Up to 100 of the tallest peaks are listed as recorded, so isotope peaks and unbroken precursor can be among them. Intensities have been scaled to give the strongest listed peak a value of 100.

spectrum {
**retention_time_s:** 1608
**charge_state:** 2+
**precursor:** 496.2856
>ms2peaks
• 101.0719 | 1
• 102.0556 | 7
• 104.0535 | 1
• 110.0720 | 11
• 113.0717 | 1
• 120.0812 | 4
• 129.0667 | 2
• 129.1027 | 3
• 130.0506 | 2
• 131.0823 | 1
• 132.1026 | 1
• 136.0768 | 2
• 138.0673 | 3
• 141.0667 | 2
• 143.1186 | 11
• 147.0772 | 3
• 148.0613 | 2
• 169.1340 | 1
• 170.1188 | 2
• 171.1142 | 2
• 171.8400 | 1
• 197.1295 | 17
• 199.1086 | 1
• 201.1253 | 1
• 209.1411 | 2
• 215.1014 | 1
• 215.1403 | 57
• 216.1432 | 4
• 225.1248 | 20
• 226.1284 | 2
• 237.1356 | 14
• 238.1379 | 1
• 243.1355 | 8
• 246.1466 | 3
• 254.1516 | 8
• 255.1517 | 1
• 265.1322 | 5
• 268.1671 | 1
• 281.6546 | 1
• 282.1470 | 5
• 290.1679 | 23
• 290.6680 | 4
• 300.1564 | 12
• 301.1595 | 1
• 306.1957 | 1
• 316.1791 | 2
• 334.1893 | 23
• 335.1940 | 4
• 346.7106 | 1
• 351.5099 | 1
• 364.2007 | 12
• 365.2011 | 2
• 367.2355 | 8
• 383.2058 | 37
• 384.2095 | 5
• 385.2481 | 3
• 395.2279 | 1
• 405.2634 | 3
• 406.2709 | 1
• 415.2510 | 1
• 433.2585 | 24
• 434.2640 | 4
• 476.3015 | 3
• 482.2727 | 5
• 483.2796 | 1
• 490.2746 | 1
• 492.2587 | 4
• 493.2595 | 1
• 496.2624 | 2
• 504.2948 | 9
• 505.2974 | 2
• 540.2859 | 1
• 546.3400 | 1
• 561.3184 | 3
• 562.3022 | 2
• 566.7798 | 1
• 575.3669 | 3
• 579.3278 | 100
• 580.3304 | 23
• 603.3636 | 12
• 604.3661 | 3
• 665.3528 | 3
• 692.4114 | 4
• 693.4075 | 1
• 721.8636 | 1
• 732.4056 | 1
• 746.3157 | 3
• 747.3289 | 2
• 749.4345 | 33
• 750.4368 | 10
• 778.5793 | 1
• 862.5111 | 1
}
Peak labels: 101.0719 = immonium Q | 102.0556 = a1 | 110.0720 = immonium H | 129.0667 = y1-H2O | 130.0506 = y1-NH3 | 143.1186 = internal LG-CO | 147.0772 = y1 | 169.1340 = internal PV-CO | 171.1142 = internal LG | 197.1295 = internal PV | 209.1411 = internal VH-CO | 215.1403 = a2 | 216.1432 = a2 isotope | 225.1248 = b2-H2O | 226.1284 = b2-H2O isotope | 237.1356 = internal VH | 238.1379 = internal VH isotope | 243.1355 = b2 | 246.1466 = y2 | 268.1671 = internal GLP | 281.6546 = y5-NH3^2+ | 282.1470 = b3-H2O | 290.1679 = y5^2+ | 290.6680 = y5^2+ isotope | 300.1564 = b3 | 301.1595 = b3 isotope | 334.1893 = internal PVH | 335.1940 = internal PVH isotope | 346.7106 = y6^2+ | 367.2355 = internal GLPV | 383.2058 = y3 | 384.2095 = y3 isotope | 395.2279 = b4-H2O | 433.2585 = internal PVHV | 434.2640 = internal PVHV isotope | 482.2727 = y4 | 483.2796 = y4 isotope | 562.3022 = y5-NH3 | 579.3278 = y5 | 580.3304 = y5 isotope | 692.4114 = y6 | 732.4056 = y7-NH3 | 749.4345 = y7 | 750.4368 = y7 isotope | 862.5111 = y8
Peptide call: ELGLPVHVQ (0.99)
Modifications: none | Share of listed intensity explained: 81% | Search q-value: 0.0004 | Protein match: uroporphyrinogen-III C-methyltransferase (SAMN02745219_03068, A0A1M6L736) | Residues whose order the peaks leave open: none

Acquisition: Organism(s): Desulfofundulus sp. TPOSR. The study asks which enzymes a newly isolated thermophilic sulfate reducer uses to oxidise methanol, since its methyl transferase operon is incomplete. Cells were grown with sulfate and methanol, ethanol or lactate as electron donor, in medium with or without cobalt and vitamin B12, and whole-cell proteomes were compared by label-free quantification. Sample conditions: strain: TPOSR (DSM 110707); genome: GCF_011393055.1; material: cells; time: mid-exponential phase. The peptides come from proteins digested with trypsin. Instrument: Orbitrap Exploris 480, HCD.